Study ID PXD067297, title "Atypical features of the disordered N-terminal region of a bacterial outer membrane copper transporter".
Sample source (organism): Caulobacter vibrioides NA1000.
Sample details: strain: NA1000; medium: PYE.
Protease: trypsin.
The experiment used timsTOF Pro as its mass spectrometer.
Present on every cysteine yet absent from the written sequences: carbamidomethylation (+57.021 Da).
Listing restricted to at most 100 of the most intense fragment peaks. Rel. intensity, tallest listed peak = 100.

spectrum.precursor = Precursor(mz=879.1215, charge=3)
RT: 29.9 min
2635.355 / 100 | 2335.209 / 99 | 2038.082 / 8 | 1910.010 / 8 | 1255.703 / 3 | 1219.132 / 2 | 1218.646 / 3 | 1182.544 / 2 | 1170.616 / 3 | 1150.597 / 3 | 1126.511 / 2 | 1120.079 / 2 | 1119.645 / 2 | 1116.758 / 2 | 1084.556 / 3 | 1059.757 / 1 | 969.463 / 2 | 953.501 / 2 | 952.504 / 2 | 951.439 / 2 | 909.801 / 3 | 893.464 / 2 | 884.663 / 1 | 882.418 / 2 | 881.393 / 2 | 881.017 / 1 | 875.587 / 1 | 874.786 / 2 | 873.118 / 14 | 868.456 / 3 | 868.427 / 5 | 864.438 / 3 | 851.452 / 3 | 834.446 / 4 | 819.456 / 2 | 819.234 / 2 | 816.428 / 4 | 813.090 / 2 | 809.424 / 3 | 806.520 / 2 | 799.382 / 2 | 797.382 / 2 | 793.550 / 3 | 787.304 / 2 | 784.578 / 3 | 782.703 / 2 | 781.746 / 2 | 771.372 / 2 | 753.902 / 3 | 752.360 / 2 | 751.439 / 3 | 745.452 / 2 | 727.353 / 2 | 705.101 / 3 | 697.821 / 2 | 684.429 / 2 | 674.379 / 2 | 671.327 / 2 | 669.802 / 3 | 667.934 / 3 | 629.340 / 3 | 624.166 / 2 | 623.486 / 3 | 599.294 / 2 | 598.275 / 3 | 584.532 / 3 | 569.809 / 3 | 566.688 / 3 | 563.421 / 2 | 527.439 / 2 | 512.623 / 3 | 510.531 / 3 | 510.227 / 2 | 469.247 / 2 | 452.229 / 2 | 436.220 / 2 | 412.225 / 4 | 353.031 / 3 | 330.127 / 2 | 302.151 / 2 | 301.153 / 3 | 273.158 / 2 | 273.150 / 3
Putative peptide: GAATPAEQAATPDAKPAATVPTLAGETK (prob. 0.90)
Modifications: none
Molecular formula: C113H187N31O41
Calculated monoisotopic mass: 2634.3501 Da
Precursor error: -2.8 ppm
Intensity explained: 62%
Bonds covered: 9 of 27
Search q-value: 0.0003
From protein: Outer membrane protein (CCNA_03678, A0A0H3CFM0)
Position in protein: 29-56
Measured neutral mass: 2634.343 Da
Order taken from the database: G1-A3, P5-A6, P12-K15, P16-K28
Peak identities: a4+ (273.158), b4+ (301.153), b6+ (469.247), b7+ (598.275), b9+ (797.382), b10+ (868.427), parent-H2O+++ (873.118), b11-H2O+ (951.439), b11+ (969.463), y25++ (1218.646), y13+ (1255.703), y20+ (1910.010), y21+ (2038.082), y24+ (2335.209), parent+ (2635.355)